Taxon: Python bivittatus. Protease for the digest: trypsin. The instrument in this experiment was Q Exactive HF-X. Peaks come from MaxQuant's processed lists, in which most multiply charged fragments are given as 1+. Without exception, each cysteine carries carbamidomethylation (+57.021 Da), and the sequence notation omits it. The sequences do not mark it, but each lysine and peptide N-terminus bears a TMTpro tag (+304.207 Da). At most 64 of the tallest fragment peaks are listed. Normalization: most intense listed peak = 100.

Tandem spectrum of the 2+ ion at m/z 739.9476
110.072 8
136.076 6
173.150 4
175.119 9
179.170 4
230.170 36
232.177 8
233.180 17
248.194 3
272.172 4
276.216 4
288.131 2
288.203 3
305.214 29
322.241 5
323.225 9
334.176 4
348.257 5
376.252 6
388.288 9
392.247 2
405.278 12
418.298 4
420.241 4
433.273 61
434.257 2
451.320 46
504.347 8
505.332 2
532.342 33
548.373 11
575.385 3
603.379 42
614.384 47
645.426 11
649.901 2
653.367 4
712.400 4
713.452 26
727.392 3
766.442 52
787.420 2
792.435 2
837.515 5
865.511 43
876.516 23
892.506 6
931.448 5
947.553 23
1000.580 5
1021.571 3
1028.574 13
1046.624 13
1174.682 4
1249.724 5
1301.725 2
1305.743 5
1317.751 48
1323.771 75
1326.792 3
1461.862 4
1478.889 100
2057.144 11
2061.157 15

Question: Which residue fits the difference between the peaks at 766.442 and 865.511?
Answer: Observed difference: 99.069. Matching residue: valine (V). Residue mass: 99.068.

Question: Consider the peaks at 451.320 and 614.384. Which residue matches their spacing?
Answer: The gap is 163.064, which matches tyrosine (Y), residue mass 163.063.

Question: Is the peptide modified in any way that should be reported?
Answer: No, none to report.

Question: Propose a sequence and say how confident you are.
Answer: QVAYVYK, probability 99%

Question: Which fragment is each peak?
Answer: 136.076 Imm-Y | 305.214 intact tag | 334.176 int(VAY) | 405.278 a1 | 433.273 b1 | 451.320 y1 | 504.347 a2 | 532.342 b2 | 575.385 a3 | 603.379 b3 | 614.384 y2 | 713.452 y3 | 766.442 b4 | 837.515 a5 | 865.511 b5 | 876.516 y4 | 947.553 y5 | 1000.580 a6 | 1028.574 b6 | 1046.624 y6 | 1478.889 precursor

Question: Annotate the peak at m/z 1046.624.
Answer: You are looking at y6 at m/z 1046.624, which corresponds to the last 6 residues (VAYVYK), charge 1+.

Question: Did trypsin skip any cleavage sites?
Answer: No site was missed.

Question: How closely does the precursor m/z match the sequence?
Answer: The calculated m/z equals 739.9468; accordingly, the error equals +1.1 ppm.